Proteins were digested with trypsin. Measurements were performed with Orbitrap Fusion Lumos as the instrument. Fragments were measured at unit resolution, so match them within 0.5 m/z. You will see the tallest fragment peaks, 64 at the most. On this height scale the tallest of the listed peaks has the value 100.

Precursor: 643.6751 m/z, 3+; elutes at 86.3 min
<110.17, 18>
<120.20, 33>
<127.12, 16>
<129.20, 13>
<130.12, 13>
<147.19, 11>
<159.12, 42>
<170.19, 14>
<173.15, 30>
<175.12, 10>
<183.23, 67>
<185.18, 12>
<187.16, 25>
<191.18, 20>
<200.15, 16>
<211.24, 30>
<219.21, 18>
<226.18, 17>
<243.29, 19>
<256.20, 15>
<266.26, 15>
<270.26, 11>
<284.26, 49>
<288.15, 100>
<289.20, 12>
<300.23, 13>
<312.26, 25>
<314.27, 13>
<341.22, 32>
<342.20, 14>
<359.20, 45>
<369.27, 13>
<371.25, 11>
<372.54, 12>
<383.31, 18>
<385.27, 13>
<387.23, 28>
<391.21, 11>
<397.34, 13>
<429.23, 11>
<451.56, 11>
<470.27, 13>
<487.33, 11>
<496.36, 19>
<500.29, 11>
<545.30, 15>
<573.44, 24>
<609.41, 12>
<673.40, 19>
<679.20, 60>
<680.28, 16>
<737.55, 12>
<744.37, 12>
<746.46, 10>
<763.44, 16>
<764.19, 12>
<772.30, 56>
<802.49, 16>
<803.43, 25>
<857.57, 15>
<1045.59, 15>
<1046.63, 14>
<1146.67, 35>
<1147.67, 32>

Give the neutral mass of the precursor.
Applying (m/z − 1.00728) × 3 yields 1928.003 Da.

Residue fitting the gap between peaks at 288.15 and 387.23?
Between the peaks lies a gap of 99.08, matching valine (V), for which the residue mass is 99.07.

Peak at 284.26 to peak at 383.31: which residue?
Gap of 99.05 observed, consistent with residue mass 99.07 for valine (V).

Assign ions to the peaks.
147.19: y1
284.26: y2
383.31: y3
496.36: y4
609.41: y5
857.57: y7
1045.59: y9
1146.67: y10
679.20: y12^2
772.30: y13^2
173.15: b2
288.15: b3
387.23: b4
129.20: y1-H2O
130.12: y1-NH3
266.26: y2-H2O
369.27: b4-H2O
359.20: a4
545.30: a5
110.17: imm(H)
120.20: imm(F)
159.12: imm(W)
1147.67: y10 13C

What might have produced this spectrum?
1. GDDVWPITSTTFILVHK (0.99)

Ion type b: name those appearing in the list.
b2, b3 and b4.